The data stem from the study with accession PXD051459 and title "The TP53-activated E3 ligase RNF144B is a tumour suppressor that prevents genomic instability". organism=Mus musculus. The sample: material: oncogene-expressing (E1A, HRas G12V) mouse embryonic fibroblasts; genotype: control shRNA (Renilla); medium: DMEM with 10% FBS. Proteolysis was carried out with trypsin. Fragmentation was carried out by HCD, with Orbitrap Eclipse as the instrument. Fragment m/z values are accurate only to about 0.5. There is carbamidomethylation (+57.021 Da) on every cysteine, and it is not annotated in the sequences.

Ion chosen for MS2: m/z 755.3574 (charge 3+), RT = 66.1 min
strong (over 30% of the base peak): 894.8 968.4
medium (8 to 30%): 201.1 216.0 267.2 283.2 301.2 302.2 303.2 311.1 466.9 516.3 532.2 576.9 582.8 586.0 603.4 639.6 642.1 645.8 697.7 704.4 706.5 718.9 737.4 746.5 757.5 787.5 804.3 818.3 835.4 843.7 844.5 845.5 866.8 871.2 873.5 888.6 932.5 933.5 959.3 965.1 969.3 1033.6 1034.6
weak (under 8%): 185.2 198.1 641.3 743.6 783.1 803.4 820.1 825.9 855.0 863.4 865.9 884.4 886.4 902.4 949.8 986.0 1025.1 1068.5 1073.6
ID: GASLFTCDLQ[Deamidated]HTETGEEVLR
Conf.: 0.70
Could also be: GASLFTCDLQHTETGEEVLR with an M+1 precursor 0.10
The 1 Da shift has two readings: isotope or deamidation.
Observed mass: 2263.050 Da
Annotated peaks (top candidate): 198.1 = b3-H2O | 301.2 = a4 | 311.1 = b4-H2O | 466.9 = y8++ | 516.3 = y4 | 576.9 = y10-H2O++ | 586.0 = y10++ | 641.3 = y11-H2O++ | 737.4 = b7 | 803.4 = y7 | 835.4 = y14-H2O++ or b8-NH3 | 865.9 = b16-H2O++ | 894.8 = y15++ | 932.5 = y8 | 968.4 = y16++ | 1025.1 = y17++ | 1033.6 = y9 | 1034.6 = y9 isotope | 1068.5 = y18++